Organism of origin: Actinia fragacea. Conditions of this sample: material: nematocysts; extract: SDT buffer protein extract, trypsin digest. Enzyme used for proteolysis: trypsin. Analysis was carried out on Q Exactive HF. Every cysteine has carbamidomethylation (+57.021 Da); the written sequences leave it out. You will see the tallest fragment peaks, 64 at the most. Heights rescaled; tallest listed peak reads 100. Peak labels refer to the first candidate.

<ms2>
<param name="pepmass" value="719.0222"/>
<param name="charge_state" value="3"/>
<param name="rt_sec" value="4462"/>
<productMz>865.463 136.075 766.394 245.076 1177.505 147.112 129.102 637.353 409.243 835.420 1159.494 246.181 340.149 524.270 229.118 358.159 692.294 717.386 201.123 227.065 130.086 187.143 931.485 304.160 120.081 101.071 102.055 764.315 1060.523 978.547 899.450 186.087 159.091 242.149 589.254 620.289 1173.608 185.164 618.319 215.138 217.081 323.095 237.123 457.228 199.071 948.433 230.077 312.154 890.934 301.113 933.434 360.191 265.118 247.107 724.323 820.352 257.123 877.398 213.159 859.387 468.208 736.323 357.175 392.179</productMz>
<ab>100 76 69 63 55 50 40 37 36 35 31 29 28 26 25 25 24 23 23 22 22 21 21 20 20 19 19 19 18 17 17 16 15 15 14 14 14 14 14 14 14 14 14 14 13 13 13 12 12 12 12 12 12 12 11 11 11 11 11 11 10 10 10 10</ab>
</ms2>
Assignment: unknown